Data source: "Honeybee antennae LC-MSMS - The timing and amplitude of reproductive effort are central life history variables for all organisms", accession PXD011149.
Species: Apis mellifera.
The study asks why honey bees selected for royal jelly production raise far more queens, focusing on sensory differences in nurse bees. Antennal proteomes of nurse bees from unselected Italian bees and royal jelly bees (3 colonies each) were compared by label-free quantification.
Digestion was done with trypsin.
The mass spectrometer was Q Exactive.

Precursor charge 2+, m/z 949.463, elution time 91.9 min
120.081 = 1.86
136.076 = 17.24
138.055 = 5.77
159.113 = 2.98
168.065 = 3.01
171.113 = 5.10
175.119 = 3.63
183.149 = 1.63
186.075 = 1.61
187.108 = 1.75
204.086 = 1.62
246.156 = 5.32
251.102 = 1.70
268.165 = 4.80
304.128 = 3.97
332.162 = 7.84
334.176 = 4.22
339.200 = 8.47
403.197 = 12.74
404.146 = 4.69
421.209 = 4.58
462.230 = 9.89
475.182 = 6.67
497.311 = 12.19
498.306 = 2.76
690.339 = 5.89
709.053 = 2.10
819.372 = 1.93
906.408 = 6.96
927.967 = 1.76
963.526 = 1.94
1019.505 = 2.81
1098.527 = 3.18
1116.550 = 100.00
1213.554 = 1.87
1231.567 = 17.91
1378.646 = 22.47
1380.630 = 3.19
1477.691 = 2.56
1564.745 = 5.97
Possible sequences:
1) VAYSVFDPLSELDSEAR, probability 0.99
Modifications: none
Chemical formula: C84H128N20O30
Theoretical neutral mass: 1896.9105 Da
Explained intensity: 76%
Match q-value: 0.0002
From protein: Microtubule-associated protein futsch isoform X1 (LOC409051, A0A7M7L2Y3)
Residues the ladder does not order: V1-A2, L12-D13, S14-E15
Peak identities: 175.12 y1; 246.16 y2; 462.23 y4; 690.34 y6; 819.37 y7; 906.41 y8; 1019.51 y9; 1116.55 y10; 1231.57 y11; 1378.65 y12; 1564.75 y14; 171.11 b2; 334.18 b3; 421.21 b4; 1098.53 y10-H2O; 1213.55 y11-H2O; 403.20 b4-H2O; 159.11 internal-SV-CO; 187.11 internal-SV; 251.10 internal-YS; 120.08 imm. F; 136.08 imm. Y